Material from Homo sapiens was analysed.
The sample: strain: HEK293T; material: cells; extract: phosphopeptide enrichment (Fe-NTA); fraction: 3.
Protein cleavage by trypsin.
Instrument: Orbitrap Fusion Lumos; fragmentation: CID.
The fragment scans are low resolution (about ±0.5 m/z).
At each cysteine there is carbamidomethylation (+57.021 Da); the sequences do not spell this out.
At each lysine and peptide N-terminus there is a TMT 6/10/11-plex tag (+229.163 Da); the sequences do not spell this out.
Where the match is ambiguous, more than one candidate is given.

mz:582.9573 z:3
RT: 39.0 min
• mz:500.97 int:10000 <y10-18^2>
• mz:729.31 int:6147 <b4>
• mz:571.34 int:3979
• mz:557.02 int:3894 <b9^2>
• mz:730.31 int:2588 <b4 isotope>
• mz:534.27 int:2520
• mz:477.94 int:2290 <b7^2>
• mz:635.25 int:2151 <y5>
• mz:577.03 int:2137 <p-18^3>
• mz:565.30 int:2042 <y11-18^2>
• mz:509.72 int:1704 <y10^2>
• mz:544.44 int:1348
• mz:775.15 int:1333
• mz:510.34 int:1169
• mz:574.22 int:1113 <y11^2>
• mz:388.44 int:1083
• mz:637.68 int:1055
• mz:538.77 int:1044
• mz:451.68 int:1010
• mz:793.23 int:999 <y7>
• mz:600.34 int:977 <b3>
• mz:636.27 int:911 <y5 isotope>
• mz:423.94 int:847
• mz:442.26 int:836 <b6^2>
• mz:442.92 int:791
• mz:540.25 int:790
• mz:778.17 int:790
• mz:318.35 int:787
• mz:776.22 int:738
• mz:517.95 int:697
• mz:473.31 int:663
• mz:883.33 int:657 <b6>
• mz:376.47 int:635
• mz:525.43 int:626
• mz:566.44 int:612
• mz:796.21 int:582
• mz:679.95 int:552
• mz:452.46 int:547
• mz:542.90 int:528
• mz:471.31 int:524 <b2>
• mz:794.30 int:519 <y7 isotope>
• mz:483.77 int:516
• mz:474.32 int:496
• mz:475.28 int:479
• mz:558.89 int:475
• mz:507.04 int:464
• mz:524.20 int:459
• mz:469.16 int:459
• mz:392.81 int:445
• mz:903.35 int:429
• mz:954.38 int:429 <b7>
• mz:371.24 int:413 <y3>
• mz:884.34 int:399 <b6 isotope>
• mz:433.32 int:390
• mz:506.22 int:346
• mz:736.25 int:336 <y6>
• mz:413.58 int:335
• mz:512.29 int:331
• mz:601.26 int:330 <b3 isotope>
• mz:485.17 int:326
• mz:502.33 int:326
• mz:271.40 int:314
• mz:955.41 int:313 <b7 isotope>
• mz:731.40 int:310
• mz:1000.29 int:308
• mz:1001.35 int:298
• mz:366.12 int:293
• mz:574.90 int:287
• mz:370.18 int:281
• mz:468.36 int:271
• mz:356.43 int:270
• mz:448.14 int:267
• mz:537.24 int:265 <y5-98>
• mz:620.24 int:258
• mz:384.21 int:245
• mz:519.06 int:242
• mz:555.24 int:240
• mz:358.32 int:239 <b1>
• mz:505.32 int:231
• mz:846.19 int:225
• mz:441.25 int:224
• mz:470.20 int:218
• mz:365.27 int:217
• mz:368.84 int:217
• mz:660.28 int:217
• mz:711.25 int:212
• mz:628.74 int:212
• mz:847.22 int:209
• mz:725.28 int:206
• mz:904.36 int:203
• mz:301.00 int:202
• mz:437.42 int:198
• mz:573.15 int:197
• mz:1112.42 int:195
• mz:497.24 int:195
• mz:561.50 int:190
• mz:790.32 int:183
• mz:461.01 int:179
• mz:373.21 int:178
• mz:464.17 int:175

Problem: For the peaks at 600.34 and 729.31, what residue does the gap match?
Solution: gap=128.97; residue=glutamate (E); residue mass=129.04

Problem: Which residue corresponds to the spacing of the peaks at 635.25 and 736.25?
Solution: Taking the difference yields 101.00, in agreement with threonine (T), residue mass 101.05.

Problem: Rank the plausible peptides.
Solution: QLEEPGAGTPS(+79.97)PVR
Estimated probability: 95%